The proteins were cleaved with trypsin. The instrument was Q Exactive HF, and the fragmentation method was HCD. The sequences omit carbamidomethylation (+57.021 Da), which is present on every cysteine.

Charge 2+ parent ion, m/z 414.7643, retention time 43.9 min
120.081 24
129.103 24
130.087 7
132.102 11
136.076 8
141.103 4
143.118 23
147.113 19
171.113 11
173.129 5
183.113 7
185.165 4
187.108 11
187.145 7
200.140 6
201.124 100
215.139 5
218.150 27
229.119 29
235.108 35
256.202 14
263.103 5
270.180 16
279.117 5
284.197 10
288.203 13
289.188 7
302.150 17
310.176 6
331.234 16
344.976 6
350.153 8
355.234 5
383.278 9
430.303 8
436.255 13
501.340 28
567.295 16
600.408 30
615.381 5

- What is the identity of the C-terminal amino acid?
  L/I, that is, leucine or isoleucine.

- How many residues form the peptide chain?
  Residue count: 8.

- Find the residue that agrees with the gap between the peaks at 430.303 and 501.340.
  Difference 71.037, in line with alanine (A) (residue mass 71.037).

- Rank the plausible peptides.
  IDVAGKII - 98%

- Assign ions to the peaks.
  132.10	y1+
430.30	y4+
501.34	y5+
600.41	y6+
229.12	b2+
310.18	b3-H2O+
201.12	a2+

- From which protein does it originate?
  Mucin-5AC-like (LOC116293413, A0A6P8HLS4, Actinia tenebrosa), residues 602 to 609.

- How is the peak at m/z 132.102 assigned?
  That peak, m/z 132.102, is y1+: the last residue (I), charge 1+.

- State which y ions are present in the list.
  y1, y4, y5 and y6.